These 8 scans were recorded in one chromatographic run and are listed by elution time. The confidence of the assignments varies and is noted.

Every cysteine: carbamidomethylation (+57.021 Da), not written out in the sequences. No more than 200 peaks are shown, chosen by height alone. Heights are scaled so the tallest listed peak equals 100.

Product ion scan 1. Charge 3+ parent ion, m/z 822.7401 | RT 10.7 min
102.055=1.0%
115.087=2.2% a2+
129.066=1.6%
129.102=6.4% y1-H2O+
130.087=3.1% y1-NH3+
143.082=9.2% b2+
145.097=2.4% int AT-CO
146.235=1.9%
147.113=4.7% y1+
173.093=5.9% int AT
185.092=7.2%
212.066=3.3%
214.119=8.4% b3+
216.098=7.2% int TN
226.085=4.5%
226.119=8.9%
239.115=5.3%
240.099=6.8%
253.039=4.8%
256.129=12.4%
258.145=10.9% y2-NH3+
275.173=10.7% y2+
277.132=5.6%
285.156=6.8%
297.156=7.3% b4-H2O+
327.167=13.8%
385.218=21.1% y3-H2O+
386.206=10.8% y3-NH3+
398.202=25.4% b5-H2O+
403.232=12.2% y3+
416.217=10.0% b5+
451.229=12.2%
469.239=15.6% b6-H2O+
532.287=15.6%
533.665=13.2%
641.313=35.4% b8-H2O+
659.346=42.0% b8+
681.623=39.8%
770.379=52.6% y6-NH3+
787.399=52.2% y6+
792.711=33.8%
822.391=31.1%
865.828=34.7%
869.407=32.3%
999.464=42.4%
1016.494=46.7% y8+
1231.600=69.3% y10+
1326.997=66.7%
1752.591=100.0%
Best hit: AAATTATATATTTTTNTQQQQQQK
ID confidence: fairly high
Theoretical neutral mass: 2465.1994 Da; Error: -0.4 ppm; Specificity: one end was not made by the enzyme; Residues whose order the peaks leave open: A6-A8, T9-T14, T15-N16, T17-Q18

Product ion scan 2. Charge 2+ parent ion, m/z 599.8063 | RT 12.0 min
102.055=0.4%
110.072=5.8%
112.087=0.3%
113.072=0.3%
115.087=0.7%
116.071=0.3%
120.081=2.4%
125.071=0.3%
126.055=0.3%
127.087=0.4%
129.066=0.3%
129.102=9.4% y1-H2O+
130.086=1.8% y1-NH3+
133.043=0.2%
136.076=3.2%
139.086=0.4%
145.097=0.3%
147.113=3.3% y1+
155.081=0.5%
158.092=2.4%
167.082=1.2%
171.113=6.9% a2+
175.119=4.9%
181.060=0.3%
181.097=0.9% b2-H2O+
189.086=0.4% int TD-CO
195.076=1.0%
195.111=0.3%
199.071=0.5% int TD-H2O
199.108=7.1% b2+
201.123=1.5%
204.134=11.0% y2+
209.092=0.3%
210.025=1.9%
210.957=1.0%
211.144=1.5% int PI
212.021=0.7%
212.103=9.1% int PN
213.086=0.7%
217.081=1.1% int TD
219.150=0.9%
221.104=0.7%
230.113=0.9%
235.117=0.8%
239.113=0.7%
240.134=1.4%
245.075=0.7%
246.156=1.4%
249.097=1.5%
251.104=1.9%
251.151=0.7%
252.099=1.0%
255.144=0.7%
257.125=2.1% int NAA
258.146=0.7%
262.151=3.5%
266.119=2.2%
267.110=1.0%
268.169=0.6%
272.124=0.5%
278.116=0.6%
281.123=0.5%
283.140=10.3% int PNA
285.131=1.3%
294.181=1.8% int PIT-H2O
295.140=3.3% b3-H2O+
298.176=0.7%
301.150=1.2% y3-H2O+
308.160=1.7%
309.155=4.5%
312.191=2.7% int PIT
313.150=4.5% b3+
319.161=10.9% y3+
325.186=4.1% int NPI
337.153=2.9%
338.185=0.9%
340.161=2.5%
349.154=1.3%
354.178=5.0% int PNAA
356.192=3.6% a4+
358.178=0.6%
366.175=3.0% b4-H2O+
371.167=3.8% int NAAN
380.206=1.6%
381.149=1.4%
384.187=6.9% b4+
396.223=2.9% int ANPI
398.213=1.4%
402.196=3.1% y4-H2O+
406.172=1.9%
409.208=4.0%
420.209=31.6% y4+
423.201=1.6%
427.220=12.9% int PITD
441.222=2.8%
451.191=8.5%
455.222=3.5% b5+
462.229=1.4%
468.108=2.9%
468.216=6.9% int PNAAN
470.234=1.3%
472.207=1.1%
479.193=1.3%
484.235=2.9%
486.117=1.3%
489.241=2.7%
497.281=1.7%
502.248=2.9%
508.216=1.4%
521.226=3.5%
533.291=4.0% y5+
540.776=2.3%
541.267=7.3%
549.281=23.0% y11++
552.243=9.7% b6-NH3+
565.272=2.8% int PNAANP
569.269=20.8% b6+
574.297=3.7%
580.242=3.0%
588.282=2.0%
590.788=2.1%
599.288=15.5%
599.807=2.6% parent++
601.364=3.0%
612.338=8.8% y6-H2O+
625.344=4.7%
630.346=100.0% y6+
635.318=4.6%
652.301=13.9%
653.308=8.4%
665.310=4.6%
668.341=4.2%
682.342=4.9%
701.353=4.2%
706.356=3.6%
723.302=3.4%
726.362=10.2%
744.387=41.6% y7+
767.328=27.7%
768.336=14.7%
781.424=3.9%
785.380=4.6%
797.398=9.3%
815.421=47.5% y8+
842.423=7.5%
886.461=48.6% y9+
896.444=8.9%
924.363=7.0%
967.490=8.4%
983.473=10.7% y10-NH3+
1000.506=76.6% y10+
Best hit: TPNAANPITDGK
ID confidence: medium

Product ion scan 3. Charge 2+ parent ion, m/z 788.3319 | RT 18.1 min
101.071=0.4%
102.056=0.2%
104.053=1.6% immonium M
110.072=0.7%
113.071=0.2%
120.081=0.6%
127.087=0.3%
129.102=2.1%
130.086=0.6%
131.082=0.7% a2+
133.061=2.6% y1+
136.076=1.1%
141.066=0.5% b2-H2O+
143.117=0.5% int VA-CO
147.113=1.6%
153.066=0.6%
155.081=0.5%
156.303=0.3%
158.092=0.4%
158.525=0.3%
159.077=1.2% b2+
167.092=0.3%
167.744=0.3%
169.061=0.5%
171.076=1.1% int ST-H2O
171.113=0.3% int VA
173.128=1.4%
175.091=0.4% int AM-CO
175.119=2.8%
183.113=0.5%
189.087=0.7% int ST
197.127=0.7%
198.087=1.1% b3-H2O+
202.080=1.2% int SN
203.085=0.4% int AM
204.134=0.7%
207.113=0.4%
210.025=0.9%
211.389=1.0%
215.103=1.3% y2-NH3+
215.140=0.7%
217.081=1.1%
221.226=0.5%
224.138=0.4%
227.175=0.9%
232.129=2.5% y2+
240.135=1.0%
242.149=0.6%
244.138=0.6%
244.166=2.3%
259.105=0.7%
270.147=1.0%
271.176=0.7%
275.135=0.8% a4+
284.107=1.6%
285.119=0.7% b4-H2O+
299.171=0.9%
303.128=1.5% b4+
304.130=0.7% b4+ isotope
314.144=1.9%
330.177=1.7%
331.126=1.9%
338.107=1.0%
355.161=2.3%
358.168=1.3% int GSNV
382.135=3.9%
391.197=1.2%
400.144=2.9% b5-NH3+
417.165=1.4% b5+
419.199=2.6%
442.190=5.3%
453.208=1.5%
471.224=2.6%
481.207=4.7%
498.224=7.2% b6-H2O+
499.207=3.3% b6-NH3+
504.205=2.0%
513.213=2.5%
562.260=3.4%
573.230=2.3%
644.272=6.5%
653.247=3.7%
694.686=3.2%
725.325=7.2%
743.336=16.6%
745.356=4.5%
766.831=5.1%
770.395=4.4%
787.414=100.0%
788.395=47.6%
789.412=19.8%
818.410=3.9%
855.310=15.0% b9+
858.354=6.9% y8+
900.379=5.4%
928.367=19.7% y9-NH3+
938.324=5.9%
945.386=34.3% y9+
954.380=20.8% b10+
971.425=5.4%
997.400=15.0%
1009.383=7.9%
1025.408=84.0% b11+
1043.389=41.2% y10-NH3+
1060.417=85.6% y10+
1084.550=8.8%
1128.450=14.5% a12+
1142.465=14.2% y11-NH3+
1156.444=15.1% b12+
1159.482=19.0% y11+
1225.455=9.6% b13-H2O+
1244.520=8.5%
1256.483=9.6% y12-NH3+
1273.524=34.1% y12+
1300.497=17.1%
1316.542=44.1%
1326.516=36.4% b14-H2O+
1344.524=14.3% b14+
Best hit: GTGSNVDSDVAMSTVN with a sodium ion in place of a proton (+21.982 Da) (unlocalised)
ID confidence: fairly high

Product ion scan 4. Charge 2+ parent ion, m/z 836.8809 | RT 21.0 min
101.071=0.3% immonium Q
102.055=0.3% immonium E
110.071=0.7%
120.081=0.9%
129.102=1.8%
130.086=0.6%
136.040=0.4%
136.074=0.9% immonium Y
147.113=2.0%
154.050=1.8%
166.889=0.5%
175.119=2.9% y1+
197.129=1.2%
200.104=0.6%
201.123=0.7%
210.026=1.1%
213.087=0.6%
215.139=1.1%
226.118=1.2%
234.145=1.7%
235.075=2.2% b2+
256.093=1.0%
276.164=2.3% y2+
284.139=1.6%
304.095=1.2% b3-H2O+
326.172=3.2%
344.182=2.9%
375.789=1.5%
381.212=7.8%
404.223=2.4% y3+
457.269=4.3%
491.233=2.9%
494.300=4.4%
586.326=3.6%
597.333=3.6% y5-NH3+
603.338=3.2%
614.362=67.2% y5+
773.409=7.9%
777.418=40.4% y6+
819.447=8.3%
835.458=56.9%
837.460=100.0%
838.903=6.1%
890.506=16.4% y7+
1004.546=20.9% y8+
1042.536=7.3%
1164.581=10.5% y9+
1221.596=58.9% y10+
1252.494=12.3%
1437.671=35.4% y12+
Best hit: SM[Oxidation]SEGCNLYPLQTR picked at isotope +1
ID confidence: high
Theoretical neutral mass: 1670.7392 Da; Residues whose order the peaks leave open: S1-M2, S3-E4, P10-L11

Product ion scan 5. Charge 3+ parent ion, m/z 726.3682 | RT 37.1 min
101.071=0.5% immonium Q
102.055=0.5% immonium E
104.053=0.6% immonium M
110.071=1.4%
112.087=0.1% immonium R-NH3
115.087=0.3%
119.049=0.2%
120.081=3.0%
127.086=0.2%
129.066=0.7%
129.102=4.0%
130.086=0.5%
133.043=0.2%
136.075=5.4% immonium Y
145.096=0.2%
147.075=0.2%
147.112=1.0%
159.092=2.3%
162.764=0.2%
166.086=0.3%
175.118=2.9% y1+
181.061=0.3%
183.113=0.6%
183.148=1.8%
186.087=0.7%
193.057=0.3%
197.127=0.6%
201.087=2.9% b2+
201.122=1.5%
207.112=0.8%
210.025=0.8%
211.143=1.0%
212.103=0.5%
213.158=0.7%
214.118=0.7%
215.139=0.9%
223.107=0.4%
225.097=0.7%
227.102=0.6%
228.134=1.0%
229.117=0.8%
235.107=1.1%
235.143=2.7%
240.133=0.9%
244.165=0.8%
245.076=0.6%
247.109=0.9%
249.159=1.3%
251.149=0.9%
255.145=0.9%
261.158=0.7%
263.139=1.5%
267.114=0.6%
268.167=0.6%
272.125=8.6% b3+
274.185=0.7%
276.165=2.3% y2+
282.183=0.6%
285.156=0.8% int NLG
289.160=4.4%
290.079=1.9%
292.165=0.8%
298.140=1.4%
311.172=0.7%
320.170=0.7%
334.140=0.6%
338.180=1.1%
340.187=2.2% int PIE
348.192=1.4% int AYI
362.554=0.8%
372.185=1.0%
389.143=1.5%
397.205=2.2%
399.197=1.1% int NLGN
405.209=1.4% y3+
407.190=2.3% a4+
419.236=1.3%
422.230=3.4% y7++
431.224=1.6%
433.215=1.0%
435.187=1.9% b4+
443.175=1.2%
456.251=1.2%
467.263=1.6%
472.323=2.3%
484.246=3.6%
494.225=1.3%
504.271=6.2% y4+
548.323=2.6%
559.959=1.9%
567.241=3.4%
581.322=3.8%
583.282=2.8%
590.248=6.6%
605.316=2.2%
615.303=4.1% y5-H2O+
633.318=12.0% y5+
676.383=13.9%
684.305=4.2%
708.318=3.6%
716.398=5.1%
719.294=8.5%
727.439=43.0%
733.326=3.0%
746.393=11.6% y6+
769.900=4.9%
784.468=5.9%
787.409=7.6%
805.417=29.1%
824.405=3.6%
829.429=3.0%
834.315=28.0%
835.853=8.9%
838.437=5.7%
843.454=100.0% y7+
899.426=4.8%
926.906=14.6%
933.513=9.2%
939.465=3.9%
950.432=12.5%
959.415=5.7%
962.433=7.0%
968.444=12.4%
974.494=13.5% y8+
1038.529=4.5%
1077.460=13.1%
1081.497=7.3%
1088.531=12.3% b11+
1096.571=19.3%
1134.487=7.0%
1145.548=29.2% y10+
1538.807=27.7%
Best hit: AEAYIAGQNLGNMPIEVETR picked at isotope +1
ID confidence: fairly high
Theoretical neutral mass: 2175.0630 Da; Residues whose order the peaks leave open: A1-E2, I5-L10

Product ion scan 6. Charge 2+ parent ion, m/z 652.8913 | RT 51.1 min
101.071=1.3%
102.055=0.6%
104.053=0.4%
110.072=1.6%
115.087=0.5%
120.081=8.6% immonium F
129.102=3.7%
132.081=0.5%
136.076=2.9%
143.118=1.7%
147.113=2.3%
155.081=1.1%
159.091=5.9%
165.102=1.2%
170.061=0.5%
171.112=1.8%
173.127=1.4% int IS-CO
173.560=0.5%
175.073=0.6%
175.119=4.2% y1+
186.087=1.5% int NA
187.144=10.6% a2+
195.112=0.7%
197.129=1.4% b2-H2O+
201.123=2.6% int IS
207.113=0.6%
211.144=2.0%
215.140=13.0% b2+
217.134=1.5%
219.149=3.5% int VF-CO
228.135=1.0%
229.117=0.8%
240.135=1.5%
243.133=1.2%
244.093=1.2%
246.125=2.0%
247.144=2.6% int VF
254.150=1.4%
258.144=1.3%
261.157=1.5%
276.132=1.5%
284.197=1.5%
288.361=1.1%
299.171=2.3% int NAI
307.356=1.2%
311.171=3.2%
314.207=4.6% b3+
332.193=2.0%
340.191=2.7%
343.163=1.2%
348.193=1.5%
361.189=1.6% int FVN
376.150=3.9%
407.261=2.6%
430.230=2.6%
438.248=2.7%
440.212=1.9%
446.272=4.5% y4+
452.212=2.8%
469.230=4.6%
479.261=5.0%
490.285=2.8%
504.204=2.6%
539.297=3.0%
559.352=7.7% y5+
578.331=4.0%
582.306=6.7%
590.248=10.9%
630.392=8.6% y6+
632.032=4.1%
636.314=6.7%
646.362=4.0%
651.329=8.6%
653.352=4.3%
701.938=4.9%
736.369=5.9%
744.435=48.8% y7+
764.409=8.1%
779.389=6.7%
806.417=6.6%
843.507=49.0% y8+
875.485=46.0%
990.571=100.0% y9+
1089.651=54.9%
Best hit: TLVFVNAISALR picked at isotope +1
ID confidence: high
Theoretical neutral mass: 1302.7660 Da; Residues whose order the peaks leave open: T1-L2, S9-L11

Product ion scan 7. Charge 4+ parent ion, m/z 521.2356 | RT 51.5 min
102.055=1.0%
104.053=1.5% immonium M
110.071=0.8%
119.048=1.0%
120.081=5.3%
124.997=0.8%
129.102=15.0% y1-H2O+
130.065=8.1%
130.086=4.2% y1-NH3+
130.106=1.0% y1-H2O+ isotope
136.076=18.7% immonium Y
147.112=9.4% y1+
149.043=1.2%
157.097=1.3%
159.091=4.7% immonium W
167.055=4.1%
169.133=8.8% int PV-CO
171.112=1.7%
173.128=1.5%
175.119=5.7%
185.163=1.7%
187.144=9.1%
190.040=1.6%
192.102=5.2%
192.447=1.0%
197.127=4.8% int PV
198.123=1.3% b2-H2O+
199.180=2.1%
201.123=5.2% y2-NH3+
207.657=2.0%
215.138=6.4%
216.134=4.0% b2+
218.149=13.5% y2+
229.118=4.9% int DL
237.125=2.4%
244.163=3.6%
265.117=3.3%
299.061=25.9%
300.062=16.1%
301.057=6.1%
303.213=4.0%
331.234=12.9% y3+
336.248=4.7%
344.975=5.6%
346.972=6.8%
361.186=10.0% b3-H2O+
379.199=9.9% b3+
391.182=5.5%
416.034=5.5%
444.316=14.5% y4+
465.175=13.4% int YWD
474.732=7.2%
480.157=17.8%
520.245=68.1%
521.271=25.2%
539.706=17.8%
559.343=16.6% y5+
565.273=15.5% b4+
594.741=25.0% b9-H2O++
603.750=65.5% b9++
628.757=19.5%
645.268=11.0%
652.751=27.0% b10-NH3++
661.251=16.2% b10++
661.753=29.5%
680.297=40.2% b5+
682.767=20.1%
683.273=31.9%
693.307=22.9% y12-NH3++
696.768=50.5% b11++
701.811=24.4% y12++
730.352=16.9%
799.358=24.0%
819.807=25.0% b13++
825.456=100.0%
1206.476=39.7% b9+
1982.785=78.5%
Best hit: SKYWDPVYEDAMDLIAK plus a calcium ion in place of two protons (+37.947 Da), site not determined
ID confidence: fairly high

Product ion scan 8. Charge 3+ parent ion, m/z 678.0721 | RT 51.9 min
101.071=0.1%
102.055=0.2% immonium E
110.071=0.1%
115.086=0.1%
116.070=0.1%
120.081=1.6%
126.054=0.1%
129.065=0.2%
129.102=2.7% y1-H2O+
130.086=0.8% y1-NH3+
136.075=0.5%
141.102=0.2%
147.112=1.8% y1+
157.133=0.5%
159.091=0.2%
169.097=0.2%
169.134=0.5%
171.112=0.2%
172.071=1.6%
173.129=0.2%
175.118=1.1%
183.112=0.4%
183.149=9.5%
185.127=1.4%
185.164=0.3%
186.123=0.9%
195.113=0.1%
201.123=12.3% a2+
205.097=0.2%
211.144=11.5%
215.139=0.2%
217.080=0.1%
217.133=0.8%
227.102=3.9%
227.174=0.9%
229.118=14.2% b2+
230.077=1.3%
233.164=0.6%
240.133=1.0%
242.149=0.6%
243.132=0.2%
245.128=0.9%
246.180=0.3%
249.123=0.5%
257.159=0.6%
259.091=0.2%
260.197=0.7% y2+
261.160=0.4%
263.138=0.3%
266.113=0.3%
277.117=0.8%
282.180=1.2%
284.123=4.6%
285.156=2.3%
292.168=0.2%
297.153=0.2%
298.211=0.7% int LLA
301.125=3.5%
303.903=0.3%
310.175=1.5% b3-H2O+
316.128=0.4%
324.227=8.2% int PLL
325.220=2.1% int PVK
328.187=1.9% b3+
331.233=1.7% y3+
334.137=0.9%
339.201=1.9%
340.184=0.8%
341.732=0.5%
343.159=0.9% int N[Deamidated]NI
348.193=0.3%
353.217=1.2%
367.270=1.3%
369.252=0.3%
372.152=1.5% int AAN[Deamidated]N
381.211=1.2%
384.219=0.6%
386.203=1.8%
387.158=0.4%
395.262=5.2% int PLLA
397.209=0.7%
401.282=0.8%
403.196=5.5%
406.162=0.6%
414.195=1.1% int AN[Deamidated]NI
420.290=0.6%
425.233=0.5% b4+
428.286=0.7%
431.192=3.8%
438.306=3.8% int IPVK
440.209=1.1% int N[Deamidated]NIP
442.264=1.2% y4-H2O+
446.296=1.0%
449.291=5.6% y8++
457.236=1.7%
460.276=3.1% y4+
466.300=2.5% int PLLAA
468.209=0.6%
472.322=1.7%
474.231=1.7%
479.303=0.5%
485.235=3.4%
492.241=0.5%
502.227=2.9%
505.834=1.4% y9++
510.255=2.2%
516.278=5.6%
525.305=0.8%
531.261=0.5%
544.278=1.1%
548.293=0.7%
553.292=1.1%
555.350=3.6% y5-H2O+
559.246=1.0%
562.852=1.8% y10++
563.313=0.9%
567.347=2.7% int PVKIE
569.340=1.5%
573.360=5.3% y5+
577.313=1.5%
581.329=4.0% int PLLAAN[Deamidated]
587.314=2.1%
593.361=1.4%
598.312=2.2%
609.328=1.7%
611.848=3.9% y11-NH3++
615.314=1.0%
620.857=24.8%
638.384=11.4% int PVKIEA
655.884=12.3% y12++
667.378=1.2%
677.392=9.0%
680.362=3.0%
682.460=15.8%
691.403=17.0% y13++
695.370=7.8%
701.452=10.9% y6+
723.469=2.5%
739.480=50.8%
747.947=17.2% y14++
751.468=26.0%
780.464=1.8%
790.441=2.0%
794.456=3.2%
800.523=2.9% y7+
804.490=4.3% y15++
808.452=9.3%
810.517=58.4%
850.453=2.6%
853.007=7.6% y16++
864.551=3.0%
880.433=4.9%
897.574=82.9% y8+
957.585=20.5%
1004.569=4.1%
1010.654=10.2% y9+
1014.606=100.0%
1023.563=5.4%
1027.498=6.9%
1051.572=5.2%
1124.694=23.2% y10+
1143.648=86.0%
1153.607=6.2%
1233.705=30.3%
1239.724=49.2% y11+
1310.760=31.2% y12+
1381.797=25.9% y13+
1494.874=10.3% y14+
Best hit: DLVPLLAAN[Deamidated]NIPVKIEAIK
ID confidence: high
Theoretical neutral mass: 2031.1980 Da; Error: -1.7 ppm; Residues whose order the peaks leave open: D1-L2

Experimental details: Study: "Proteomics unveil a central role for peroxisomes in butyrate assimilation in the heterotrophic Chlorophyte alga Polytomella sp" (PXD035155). Material from Polytomella sp. SAG 198.80 was analysed. Sample conditions: strain: SAG 198.80; material: cells; medium: HBP medium with butyrate (1 gC/L); time: exponential growth phase. Enzymatic digestion was performed using trypsin. Analysis was carried out on Q Exactive HF.